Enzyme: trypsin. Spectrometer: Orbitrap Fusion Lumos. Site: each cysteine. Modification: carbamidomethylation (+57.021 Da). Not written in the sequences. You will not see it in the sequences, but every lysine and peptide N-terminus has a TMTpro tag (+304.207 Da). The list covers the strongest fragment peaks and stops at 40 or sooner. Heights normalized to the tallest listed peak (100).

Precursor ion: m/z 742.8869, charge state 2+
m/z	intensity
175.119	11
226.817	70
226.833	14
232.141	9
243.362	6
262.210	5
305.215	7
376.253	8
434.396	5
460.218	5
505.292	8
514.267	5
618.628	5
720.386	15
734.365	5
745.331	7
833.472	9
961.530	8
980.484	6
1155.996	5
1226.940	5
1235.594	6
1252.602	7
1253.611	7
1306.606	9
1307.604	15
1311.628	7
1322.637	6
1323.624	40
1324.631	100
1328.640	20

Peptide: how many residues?
Number of residues: 10.

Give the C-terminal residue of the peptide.
It is arginine (R).

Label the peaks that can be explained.
175.119  y(1) +R
232.141  y(2) +G
980.484  y(8)
376.253  b(1) +A
505.292  b(2) +E
720.386  b(4) +TN
833.472  b(5) +I
961.530  b(6) +Q
305.215  cleaved tag

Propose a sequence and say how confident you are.
AETNIQYEGR (0.99)

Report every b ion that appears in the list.
b1, b2, b4, b5 and b6.